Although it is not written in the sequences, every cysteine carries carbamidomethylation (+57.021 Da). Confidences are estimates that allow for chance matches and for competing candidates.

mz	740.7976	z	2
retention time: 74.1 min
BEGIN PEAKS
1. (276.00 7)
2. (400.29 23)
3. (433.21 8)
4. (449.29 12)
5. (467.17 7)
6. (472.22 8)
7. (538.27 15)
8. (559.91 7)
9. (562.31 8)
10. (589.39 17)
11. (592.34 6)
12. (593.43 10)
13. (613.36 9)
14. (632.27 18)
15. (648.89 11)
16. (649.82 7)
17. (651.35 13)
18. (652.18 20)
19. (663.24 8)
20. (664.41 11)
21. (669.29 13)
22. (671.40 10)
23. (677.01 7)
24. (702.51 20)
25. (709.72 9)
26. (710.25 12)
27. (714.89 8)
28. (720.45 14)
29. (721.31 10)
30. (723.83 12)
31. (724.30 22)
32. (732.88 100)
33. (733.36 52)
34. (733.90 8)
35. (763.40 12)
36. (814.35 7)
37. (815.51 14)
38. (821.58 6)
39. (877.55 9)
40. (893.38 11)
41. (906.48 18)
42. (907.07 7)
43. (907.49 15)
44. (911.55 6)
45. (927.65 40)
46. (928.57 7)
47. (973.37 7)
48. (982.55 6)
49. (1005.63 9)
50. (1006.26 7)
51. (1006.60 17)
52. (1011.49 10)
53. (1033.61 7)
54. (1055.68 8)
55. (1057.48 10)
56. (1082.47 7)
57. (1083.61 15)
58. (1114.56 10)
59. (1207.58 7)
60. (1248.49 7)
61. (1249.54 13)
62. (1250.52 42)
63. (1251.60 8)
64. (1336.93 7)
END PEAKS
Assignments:
- y(5), 613.36
- y(10), 1248.49
- b(5), 592.34
- y(4)-NH3 or a(4), 449.29
Proposed sequence: TMDEDEM[Oxidation]FTFAK
P(correct): 0.90
Alternative assignments: nothing close
Molecular formula: C63H93N13O24S2 | Calculated monoisotopic mass: 1479.5898 Da | Mass error: -6.2 ppm | Share of listed intensity explained: 4% | Backbone bonds with an ion: 3 of 11 | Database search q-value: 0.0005 | Source protein: pyridoxal 5'-phosphate synthase (glutamine hydrolyzing) (AB1Y20_006177, A0AB34J3T8) | Location: 194-205

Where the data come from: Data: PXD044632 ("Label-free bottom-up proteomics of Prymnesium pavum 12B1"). Sample organism: Prymnesium parvum. Sample details: strain: 12B1; material: lyophilized cell pellet; extract: tryptic peptides (urea/SDS lysate). The proteins were cleaved with trypsin. Instrument used: Orbitrap Fusion. Fragmentation used: CID. Fragment m/z values are accurate only to about 0.5.